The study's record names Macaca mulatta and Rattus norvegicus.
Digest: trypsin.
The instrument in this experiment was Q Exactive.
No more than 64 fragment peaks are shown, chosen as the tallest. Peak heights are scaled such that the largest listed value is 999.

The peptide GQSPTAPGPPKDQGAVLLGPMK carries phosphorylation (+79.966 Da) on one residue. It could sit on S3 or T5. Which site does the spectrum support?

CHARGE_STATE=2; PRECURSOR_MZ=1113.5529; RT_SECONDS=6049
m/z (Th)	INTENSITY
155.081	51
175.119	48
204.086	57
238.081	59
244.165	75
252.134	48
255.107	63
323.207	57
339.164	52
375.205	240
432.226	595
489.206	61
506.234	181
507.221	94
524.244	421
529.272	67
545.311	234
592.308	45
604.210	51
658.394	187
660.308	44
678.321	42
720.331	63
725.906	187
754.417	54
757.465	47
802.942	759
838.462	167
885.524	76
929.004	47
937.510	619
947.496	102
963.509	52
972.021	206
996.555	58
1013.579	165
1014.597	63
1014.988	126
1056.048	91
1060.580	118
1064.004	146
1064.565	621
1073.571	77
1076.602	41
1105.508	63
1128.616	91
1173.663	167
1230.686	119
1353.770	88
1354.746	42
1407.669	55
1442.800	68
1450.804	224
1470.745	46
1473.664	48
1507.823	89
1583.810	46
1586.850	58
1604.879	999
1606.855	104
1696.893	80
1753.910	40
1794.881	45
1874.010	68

The modified site is S3, giving GQS[Phospho]PTAPGPPKDQGAVLLGPMK. Judged by y19^2 at 937.510 and y19 at 1874.010, the fit is to S3 and not to T5.

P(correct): 99%
Peaks accounted for: 155.081 [int. PG] | 252.134 [int. PGP] | 255.107 [b3-H3PO4] | 323.207 [int. PPK] | 375.205 [y3] | 432.226 [y4] | 524.244 [b6-H3PO4] | 545.311 [y5] | 592.308 [int. PGPPKD] | 604.210 [b6-H2O] | 658.394 [y6] | 678.321 [b8-H3PO4] | 725.906 [y14^2] | 754.417 [y15^2] | 757.465 [y7] | 802.942 [y16^2] | 838.462 [y17^2] | 885.524 [y9] | 929.004 [y19-NH3^2] | 937.510 [y19^2] | 972.021 [y20-H3PO4^2] | 996.555 [y10-NH3] | 1013.579 [y10] | 1064.565 [parent-H3PO4^2] | 1128.616 [y11] | 1450.804 [y14] | 1507.823 [y15] | 1583.810 [b17-H3PO4] | 1604.879 [y16] | 1696.893 [b18-H3PO4] | 1753.910 [b19-H3PO4] | 1794.881 [b18] | 1874.010 [y19]